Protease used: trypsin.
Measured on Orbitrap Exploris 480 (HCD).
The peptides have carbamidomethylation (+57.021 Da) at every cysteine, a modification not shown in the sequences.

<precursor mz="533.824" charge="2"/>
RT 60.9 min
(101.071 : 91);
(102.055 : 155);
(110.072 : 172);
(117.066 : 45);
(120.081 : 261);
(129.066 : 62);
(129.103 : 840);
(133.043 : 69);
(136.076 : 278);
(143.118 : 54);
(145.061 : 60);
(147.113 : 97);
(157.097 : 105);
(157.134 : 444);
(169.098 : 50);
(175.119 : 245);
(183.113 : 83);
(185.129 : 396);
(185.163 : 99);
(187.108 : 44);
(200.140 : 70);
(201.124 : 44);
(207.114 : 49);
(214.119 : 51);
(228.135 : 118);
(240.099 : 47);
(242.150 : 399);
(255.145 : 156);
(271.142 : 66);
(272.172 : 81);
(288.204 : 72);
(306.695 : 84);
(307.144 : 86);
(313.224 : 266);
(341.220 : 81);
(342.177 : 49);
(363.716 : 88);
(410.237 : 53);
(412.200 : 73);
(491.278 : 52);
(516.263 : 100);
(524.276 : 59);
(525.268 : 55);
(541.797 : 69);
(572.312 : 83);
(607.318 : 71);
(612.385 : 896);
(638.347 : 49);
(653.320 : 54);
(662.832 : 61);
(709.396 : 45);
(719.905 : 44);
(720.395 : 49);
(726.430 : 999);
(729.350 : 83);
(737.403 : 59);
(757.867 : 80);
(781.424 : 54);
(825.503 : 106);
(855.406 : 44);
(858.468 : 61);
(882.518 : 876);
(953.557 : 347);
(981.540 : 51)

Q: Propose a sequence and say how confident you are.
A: LAGVNPNLIR
Confidence in the match: confident

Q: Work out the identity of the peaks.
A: 726.430 [y6], 612.385 [y5], 882.518 [y8], 129.103 [int(GV-CO)], 157.134 [a2], 242.150 [b3], 185.129 [b2], 953.557 [y9], 313.224 [a4], 175.119 [y1], 228.135 [int(NL)], 825.503 [y7], 157.097 [int(GV)], 101.071 [int(AG-CO)], 363.716 [y6++], 306.695 [y5++], 341.220 [b4], 288.204 [y2], 200.140 [int(NL-CO)], 271.142 [int(GVN)], 129.066 [int(AG)], 214.119 [int(VN)], 342.177 [int(AGVN)], 709.396 [y6-NH3]